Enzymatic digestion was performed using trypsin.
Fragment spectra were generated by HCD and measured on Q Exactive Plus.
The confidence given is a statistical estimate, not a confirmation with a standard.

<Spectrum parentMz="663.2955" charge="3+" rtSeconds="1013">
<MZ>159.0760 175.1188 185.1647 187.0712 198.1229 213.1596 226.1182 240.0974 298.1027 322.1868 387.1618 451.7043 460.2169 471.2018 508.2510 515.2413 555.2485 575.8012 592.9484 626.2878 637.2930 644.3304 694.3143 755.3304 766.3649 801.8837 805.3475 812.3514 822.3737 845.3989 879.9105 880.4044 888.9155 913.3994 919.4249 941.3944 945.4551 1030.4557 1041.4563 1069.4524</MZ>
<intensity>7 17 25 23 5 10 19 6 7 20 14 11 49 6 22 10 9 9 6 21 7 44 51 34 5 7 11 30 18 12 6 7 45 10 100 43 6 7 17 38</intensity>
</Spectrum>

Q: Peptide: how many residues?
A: Peptide length = 18 residues.

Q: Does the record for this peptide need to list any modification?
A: No, there is none to report.

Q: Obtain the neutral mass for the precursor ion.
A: 1986.865 Da, found by subtracting 1.00728 from the m/z and multiplying the difference by 3.

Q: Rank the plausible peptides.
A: DDRPAAEGEQPQGEGEFR [confident, 99%]

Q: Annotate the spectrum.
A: 159.08 [internal-EG-CO] | 175.12 [y_1] | 187.07 [internal-EG] | 226.12 [y_3^2+] | 322.19 [y_2] | 387.16 [b_3] | 451.70 [y_8-NH3^2+] | 460.22 [y_8^2+] | 471.20 [b_9^2+] | 508.25 [y_4] | 515.24 [y_9-H2O^2+] | 555.25 [b_5] | 626.29 [b_6] | 637.29 [y_5] | 694.31 [y_6] | 755.33 [b_7] | 805.35 [y_7-NH3] | 812.35 [b_8] | 822.37 [y_7] | 913.40 [a_9] | 919.42 [y_8] | 941.39 [b_9] | 1030.46 [y_9-NH3] | 1041.46 [a_10] | 1069.45 [b_10]

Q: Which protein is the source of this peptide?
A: DUF4167 domain-containing protein (CCNA_00920, A0A0H3C6N5), residues 235 to 252.

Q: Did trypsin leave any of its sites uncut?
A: No, none.

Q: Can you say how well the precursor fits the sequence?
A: Calc. m/z 663.2962, error -1.1 ppm.